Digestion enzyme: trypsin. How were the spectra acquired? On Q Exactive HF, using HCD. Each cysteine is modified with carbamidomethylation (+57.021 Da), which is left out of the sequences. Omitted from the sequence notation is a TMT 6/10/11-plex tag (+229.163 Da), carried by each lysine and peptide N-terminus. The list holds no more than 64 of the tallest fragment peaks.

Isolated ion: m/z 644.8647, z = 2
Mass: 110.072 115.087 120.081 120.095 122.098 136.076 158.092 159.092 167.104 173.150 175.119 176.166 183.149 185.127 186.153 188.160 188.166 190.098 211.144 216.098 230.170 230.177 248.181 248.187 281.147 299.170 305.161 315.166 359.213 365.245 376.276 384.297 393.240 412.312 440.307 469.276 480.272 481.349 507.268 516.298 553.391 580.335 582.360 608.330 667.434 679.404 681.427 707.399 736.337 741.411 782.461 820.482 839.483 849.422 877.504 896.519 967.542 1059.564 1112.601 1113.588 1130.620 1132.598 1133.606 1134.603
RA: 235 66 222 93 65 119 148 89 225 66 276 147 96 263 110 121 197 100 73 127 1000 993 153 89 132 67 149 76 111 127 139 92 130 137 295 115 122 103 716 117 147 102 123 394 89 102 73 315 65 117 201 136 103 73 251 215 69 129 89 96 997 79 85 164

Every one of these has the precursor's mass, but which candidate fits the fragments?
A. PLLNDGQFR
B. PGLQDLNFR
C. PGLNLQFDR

Chosen: A (PLLNDGQFR). Tally of matched b and y ions: 10 for A, 2 for B and 1 for C.

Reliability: 99%
Labelled peaks: 120.08 Imm-F, 158.09 y1-NH3, 175.12 y1, 230.17 tag ion, 305.16 y2-NH3, 412.31 a2, 440.31 b2, 507.27 y4, 553.39 b3, 667.43 b4, 736.34 y6, 782.46 b5, 839.48 b6, 849.42 y7, 967.54 b7